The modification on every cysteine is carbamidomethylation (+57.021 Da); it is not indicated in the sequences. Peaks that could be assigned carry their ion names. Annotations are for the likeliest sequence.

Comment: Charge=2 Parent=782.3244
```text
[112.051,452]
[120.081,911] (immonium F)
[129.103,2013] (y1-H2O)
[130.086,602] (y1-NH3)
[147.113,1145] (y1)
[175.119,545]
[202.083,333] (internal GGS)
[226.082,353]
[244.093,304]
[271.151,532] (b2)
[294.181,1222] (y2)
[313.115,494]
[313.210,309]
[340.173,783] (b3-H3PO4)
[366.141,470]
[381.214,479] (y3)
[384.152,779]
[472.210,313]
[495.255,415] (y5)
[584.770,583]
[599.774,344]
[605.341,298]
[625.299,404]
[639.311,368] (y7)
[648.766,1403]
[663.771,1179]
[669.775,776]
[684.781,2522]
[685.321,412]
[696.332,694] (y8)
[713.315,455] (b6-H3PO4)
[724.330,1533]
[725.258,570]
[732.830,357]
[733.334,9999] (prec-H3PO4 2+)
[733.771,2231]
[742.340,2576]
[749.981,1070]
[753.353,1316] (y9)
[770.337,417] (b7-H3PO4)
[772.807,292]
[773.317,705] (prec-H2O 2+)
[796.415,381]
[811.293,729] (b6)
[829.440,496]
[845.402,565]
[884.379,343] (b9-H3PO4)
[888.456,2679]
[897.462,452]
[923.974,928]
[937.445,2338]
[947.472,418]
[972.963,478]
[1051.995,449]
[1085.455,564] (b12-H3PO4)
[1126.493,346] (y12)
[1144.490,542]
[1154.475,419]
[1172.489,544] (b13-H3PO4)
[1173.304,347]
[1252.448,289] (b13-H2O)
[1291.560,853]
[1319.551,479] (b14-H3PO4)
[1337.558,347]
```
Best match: RNS(+79.97)CNVGGGSGGSFK - confident, 99%
Elemental formula: C58H95N22O25PS; Monoisotopic mass: 1562.6297 Da; Explained intensity: 44%; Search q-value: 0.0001; Protein match: 7SK snRNA methylphosphate capping enzyme (Mepce, Q8K3A9); Taxon: Mus musculus; Neutral mass: 1562.634 Da; Order taken from the database: R1-N2, C4-V6, G9-S10

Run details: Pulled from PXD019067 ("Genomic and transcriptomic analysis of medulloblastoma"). In terms of species, the sample is from Mus musculus. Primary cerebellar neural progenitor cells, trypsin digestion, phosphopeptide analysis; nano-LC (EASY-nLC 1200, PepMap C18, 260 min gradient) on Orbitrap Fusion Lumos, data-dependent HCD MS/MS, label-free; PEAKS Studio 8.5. The protein sample was treated with trypsin for digestion.